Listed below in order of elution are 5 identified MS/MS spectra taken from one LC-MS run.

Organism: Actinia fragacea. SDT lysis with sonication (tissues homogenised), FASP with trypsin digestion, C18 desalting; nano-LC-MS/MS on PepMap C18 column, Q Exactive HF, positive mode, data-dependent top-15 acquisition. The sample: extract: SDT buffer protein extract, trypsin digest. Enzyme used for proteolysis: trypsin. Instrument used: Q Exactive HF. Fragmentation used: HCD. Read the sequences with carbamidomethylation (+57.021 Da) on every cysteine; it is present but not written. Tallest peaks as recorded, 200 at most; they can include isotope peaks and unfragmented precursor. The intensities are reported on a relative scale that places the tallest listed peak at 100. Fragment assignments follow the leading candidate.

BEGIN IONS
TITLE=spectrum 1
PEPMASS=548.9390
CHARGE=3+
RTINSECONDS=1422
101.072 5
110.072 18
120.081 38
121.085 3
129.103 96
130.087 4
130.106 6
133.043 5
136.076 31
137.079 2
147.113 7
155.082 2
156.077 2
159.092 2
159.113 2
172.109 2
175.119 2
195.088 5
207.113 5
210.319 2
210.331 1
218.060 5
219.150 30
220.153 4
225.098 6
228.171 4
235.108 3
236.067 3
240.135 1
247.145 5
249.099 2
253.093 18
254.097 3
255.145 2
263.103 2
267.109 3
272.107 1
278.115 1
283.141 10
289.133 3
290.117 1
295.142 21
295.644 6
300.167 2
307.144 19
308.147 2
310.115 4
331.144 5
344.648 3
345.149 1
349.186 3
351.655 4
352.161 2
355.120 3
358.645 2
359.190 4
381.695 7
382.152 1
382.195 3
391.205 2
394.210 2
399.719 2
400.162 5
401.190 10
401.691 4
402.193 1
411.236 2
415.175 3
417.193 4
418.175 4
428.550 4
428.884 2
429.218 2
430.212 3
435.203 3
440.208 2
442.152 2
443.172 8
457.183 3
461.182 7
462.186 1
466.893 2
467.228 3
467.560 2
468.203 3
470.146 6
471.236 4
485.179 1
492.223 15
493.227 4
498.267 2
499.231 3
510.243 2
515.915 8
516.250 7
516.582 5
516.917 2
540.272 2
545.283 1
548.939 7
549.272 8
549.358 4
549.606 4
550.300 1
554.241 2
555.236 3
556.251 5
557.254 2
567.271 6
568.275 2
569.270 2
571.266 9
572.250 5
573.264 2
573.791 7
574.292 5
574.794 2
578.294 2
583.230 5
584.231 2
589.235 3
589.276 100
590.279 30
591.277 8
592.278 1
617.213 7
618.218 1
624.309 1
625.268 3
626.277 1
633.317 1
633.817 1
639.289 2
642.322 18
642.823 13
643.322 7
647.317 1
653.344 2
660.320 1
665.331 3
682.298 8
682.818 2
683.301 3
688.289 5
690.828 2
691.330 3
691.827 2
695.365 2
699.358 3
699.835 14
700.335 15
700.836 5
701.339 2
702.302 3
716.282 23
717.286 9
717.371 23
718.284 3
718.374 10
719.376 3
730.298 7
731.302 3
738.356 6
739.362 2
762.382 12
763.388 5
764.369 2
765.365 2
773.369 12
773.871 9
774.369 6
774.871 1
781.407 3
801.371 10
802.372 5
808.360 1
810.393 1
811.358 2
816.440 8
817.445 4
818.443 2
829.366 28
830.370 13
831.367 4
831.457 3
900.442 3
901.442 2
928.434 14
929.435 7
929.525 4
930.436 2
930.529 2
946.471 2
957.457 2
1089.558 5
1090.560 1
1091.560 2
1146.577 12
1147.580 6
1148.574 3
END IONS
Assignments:
147.113 y1 +K
307.144 y2 +C
435.203 y3 +Q
492.223 y4 +G
589.276 y5 +P
295.142 y5++
717.371 y6 +K
359.190 y6++
816.440 y7 +V
929.525 y8 +I
1089.558 y9 +C
545.283 y9++
1146.577 y10 +G
573.791 y10++
642.322 y11++ +H
428.550 y11+++
699.835 y12++ +D
466.893 y12+++
773.369 y13++ +F
515.915 y13+++
247.145 b2 +VF
499.231 b4 +DH
556.251 b5 +G
716.282 b6 +C
358.645 b6++
829.366 b7 +I
928.434 b8 +V
129.103 y1-H2O
130.087 y1-NH3
289.133 y2-H2O
290.117 y2-NH3
417.193 y3-H2O
418.175 y3-NH3
572.250 y5-NH3
690.828 y12-H2O++
764.369 y13-H2O++
811.358 b7-H2O
219.150 a2
471.236 a4
688.289 a6
801.371 a7
900.442 a8
548.939 precursor+++
155.082 int. PG
195.088 int. HG
218.060 int. GC
225.098 int. DH-CO
228.171 int. VK
235.108 int. FD-CO
253.093 int. DH
263.103 int. FD
283.141 int. PGQ
310.115 int. DHG
331.144 int. GCI
355.120 int. HGC
400.162 int. FDH
411.236 int. KPGQ
430.212 int. GCIV
443.172 int. PGQC
457.183 int. FDHG
468.203 int. HGCI
470.146 int. DHGC
101.072 imm. Q
110.072 imm. H
120.081 imm. F
133.043 imm. C(cam)
121.085 imm. F isotope
130.106 y1-H2O isotope
220.153 a2 isotope
254.097 int. DH isotope
295.644 y5++ isotope
308.147 y2 isotope
428.884 y11+++ isotope
429.218 y11+++ 2nd isotope
467.228 y12+++ isotope
467.560 y12+++ 2nd isotope
493.227 y4 isotope
516.250 y13+++ isotope
516.582 y13+++ 2nd isotope
516.917 y13+++ 3rd isotope
549.272 precursor+++ isotope
549.606 precursor+++ 2nd isotope
557.254 b5 isotope
574.292 y10++ isotope
574.794 y10++ 2nd isotope
590.279 y5 isotope
642.823 y11++ isotope
643.322 y11++ 2nd isotope
691.330 y12-H2O++ isotope
691.827 y12-H2O++ 2nd isotope
700.335 y12++ isotope
700.836 y12++ 2nd isotope
701.339 y12++ 3rd isotope
717.286 b6 isotope
718.284 b6 2nd isotope
718.374 y6 isotope
719.376 y6 2nd isotope
773.871 y13++ isotope
774.369 y13++ 2nd isotope
774.871 y13++ 3rd isotope
802.372 a7 isotope
817.445 y7 isotope
818.443 y7 2nd isotope
830.370 b7 isotope
831.367 b7 2nd isotope
901.442 a8 isotope
929.435 b8 isotope
930.436 b8 2nd isotope
930.529 y8 isotope
1090.560 y9 isotope
1091.560 y9 2nd isotope
1147.580 y10 isotope
1148.574 y10 2nd isotope
Proposed peptide: VFDHGCIVKPGQCK [almost certain]
Precursor mass error: +2.4 ppm; Intensity explained: 77%; Cleavage: one end was not made by the enzyme; Stretches of unproven order: none

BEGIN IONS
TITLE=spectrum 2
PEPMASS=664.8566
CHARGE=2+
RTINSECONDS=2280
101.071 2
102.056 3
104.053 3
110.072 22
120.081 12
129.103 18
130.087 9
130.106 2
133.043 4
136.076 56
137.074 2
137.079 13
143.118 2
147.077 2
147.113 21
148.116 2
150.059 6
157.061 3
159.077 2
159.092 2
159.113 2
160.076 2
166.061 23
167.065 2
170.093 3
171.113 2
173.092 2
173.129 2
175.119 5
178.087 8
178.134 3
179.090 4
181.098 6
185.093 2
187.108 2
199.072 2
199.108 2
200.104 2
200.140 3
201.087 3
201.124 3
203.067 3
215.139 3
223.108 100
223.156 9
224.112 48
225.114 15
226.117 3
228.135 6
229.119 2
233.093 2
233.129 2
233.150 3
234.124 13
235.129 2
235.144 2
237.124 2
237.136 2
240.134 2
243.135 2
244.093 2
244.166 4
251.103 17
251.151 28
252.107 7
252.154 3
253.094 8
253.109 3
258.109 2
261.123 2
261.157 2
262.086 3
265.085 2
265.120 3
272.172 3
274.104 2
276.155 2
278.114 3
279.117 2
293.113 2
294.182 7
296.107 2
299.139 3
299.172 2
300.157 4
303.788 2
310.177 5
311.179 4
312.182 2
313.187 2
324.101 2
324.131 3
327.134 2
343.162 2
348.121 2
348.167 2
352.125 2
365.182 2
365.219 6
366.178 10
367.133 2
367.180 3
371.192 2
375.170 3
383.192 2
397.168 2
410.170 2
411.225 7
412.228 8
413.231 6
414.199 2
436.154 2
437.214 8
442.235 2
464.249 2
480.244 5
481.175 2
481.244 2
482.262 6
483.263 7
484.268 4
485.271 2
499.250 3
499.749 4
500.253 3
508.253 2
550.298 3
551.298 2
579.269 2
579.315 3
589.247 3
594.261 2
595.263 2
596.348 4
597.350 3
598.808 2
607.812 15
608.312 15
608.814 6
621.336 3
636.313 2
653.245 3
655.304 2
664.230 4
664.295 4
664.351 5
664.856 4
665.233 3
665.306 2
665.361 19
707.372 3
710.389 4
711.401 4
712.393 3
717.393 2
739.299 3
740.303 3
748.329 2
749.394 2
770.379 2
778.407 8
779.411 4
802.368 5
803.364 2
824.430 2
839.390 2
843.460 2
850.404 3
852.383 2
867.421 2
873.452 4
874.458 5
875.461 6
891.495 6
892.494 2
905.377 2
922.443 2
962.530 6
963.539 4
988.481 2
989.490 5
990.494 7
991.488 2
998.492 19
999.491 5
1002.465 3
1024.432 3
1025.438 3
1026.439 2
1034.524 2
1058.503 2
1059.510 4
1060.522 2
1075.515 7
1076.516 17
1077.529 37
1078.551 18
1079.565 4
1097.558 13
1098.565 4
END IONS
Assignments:
147.113 y1 +K
294.182 y2 +F
365.219 y3 +A
480.244 y4 +D
579.315 y5 +V
707.372 y6 +Q
778.407 y7 +A
891.495 y8 +L
962.530 y9 +A
607.812 y11++ +HD
251.151 b2 +IH
366.178 b3 +D
437.214 b4 +A
550.298 b5 +L
621.336 b6 +A
749.394 b7 +Q
1034.524 b10 +VDA
129.103 y1-H2O
130.087 y1-NH3
598.808 y11-H2O++
348.167 b3-H2O
223.156 a2
664.351 precursor++
299.172 int. AQV
300.157 int. DAL
313.187 int. LAQ
324.131 int. HDA
343.162 int. QVD
371.192 int. DALA
414.199 int. AQVD
101.071 imm. Q
110.072 imm. H
120.081 imm. F
130.106 y1-H2O isotope
148.116 y1 isotope
252.154 b2 isotope
367.180 b3 isotope
481.244 y4 isotope
551.298 b5 isotope
608.312 y11++ isotope
608.814 y11++ 2nd isotope
664.856 precursor++ isotope
779.411 y7 isotope
892.494 y8 isotope
963.539 y9 isotope
Proposed peptide: IHDALAQVDAFK at M+1 [almost certain]
Intensity explained: 26%; Stretches of unproven order: none

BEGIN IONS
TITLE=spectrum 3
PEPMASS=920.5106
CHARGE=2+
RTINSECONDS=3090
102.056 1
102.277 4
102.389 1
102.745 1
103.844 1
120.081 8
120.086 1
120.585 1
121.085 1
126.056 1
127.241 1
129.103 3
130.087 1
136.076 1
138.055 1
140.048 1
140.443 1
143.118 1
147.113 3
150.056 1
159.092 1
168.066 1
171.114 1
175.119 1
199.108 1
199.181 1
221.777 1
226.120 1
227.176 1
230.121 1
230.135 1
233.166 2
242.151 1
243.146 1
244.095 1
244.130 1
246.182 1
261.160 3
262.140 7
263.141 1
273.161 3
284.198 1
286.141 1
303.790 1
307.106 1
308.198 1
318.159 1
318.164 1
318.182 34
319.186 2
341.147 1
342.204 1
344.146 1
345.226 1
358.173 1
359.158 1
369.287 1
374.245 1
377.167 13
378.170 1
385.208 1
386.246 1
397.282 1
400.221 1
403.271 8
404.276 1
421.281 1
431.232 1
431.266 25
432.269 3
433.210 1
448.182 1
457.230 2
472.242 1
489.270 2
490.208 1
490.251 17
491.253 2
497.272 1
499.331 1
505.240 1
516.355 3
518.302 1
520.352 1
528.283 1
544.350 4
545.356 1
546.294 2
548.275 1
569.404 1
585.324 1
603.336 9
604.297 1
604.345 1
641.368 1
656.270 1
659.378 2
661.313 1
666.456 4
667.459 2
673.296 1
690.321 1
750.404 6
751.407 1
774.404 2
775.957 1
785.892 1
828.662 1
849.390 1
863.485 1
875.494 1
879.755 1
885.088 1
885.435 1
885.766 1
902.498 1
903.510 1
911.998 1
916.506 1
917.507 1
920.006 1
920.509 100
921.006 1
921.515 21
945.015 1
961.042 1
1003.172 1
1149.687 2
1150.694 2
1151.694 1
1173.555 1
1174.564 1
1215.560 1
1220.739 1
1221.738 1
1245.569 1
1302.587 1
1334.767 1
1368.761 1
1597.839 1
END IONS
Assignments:
147.113 y1 +K
246.182 y2 +V
569.404 y5 +PLL
666.456 y6 +P
1149.687 y11
1220.739 y12 +A
1334.767 y13 +N
243.146 b2 +NK
358.173 b3 +D
505.240 b4 +F
690.321 b6 +NA
1173.555 b11
129.103 y1-H2O
130.087 y1-NH3
518.302 y10-NH3++
659.378 y13-NH3++
226.120 b2-NH3
341.147 b3-NH3
673.296 b6-NH3
920.006 precursor++
102.056 imm. E
120.081 imm. F
121.085 imm. F isotope
667.459 y6 isotope
920.509 precursor++ isotope
921.006 precursor++ 2nd isotope
1150.694 y11 isotope
1151.694 y11 2nd isotope
1174.564 b11 isotope
1221.738 y12 isotope
Proposed peptide: NKDFNAPEGSLPPLLVK at M+1 [highly likely]
Intensity explained: 38%; Stretches of unproven order: N1-K2, P7-L11, P13-L15

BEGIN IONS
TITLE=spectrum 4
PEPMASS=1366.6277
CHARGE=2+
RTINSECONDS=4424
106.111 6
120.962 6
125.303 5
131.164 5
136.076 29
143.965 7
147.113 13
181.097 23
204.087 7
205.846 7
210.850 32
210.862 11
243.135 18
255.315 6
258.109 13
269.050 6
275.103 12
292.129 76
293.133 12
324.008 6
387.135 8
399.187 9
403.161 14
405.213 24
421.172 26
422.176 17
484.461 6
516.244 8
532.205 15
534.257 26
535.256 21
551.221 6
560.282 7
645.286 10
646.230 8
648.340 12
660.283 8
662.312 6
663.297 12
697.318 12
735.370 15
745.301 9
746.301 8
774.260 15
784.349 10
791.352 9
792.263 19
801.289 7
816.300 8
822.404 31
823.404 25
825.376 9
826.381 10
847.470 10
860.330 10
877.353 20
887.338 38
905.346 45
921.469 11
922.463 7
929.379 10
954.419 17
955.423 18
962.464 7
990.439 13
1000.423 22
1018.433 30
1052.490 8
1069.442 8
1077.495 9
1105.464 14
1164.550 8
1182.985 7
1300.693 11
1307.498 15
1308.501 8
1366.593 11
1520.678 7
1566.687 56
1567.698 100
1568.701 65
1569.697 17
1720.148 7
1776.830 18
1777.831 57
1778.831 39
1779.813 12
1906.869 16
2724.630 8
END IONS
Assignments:
147.113 y1 +K
648.340 y5
735.370 y6 +S
822.404 y7 +S
921.469 y8 +V
1567.698 y13
784.349 y13++
1777.831 y15 +PI
1906.869 y16 +E
292.129 b2 +YQ
405.213 b3 +L
534.257 b4 +E
697.318 b5 +Y
825.376 b6 +Q
954.419 b7 +E
1164.550 b9 +PI
275.103 b2-NH3
516.244 b4-H2O
387.135 int. PCE
403.161 int. EYQ-H2O
421.172 int. EYQ
136.076 imm. Y
293.133 b2 isotope
535.256 b4 isotope
823.404 y7 isotope
826.381 b6 isotope
955.423 b7 isotope
1568.701 y13 isotope
1569.697 y13 2nd isotope
1778.831 y15 isotope
Proposed peptide: YQLEYQEPIPCEQ(+0.98)MVSSLCDLK at M+1 [highly likely] or YQLEYQEPIPCEQMVSSLCDLK at M+2 [less likely]
Deamidation and a 13C precursor both add about 1 Da.
Intensity explained: 50%; Stretches of unproven order: Y1-Q2, P8-I9, P10-M14, L18-L21

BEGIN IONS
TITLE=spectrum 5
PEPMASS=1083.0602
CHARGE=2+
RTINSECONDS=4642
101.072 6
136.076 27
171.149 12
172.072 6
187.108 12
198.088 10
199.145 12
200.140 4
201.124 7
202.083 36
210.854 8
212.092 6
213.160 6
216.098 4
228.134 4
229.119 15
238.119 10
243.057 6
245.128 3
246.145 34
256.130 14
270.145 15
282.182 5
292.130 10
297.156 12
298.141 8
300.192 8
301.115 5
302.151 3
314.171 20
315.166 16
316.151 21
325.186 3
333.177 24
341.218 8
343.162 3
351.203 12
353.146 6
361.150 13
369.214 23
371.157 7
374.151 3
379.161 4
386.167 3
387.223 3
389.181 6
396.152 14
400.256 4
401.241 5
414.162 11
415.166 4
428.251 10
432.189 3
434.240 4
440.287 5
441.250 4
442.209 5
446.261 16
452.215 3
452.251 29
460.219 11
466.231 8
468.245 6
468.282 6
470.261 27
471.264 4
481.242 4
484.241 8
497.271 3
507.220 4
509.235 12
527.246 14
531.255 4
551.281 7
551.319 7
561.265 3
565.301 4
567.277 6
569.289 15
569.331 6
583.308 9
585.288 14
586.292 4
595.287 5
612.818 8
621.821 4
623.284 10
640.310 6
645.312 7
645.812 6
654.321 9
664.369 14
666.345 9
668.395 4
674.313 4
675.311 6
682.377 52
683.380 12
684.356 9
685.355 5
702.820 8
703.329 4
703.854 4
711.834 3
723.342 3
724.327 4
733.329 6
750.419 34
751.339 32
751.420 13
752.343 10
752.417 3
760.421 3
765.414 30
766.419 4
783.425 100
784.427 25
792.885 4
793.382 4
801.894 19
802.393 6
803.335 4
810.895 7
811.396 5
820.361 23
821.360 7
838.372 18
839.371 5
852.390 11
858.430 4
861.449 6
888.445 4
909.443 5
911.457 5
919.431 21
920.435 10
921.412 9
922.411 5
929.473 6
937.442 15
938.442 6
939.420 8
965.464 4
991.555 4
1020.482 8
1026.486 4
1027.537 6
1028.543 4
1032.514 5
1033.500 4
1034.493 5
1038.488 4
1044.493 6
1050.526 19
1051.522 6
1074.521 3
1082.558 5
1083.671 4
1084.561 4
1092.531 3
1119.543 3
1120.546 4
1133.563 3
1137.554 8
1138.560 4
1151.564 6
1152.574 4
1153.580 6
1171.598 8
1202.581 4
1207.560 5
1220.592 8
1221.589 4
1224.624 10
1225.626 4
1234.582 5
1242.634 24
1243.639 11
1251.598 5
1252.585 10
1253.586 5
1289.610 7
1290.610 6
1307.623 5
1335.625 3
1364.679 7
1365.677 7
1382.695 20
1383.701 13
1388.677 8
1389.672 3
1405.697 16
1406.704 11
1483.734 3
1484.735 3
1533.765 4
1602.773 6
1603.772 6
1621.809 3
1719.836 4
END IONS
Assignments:
246.145 y2 +NI
333.177 y3 +S
446.261 y4 +L
760.421 y7 +QSV
1382.695 y13
213.160 b2 +IV
583.308 b6
783.425 b8 +LS
1027.537 b10 +PF
1171.598 b12 +GS
1242.634 b13 +A
1405.697 b14 +Y
1533.765 b15 +Q
228.134 y2-H2O
229.119 y2-NH3
315.166 y3-H2O
316.151 y3-NH3
428.251 y4-H2O
1364.679 y13-H2O
1365.677 y13-NH3
565.301 b6-H2O
765.414 b8-H2O
1153.580 b12-H2O
1224.624 b13-H2O
1602.773 b16-H2O
300.192 a3
198.088 int. GSA-H2O
216.098 int. GSA
238.119 int. PGT-H2O
256.130 int. PGT
292.130 int. FGS
302.151 int. PFG
361.150 int. YQS-H2O
369.214 int. PGTL
371.157 int. DPGT
379.161 int. YQS
387.223 int. SVLS
389.181 int. SPFG
460.219 int. PFGSA
623.284 int. PFGSAY
101.072 imm. Q
136.076 imm. Y
766.419 b8-H2O isotope
784.427 b8 isotope
1028.543 b10 isotope
1225.626 b13-H2O isotope
1243.639 b13 isotope
1383.701 y13 isotope
1406.704 b14 isotope
1603.772 b16-H2O isotope
Proposed peptide: IVDPGTLSPFGSAYQSVLSNI [almost certain]
Precursor mass error: +0.3 ppm; Intensity explained: 36%; Cleavage: one end was not made by the enzyme; Stretches of unproven order: I1-V2, D3-T6, L7-S8, P9-F10, G11-S12, S16-V17, N20-I21